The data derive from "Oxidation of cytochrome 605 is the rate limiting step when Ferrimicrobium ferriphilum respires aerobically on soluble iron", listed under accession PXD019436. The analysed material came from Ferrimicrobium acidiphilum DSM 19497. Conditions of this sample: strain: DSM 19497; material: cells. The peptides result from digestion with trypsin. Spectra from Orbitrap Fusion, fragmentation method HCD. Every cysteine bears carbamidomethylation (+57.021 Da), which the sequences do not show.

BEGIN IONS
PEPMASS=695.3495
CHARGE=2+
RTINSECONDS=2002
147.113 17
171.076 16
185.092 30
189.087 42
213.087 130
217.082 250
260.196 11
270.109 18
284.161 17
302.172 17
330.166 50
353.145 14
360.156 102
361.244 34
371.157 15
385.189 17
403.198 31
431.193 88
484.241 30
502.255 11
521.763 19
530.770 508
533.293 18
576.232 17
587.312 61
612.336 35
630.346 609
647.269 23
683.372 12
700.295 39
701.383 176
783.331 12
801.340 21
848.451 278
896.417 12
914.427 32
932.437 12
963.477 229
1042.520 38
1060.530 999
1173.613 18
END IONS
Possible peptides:
1. TDIPDFAPGDTLK | 99%
PTMs: none | Theoretical neutral mass: 1388.6824 Da | Mass error: +1.5 ppm | Intensity explained: 94% | Bond coverage: 11 of 12 | Neutral mass: 1388.684 Da
Fragment matches: 147.113 -> y1 | 185.092 -> internal-PD-CO | 189.087 -> a2 | 213.087 -> internal-PD | 217.082 -> b2 | 260.196 -> y2 | 270.109 -> internal-PGD | 302.172 -> a3 | 330.166 -> b3 | 360.156 -> internal-PDF | 361.244 -> y3 | 371.157 -> internal-PGDT | 431.193 -> internal-PDFA | 484.241 -> internal-PGDTL | 521.763 -> y10-H2O++ | 530.770 -> y10++ | 533.293 -> y5 | 587.312 -> y11++ | 612.336 -> y6-H2O | 630.346 -> y6 | 683.372 -> y7-H2O | 701.383 -> y7 | 848.451 -> y8 | 896.417 -> b9-H2O | 914.427 -> b9 | 963.477 -> y9 | 1042.520 -> y10-H2O | 1060.530 -> y10 | 1173.613 -> y11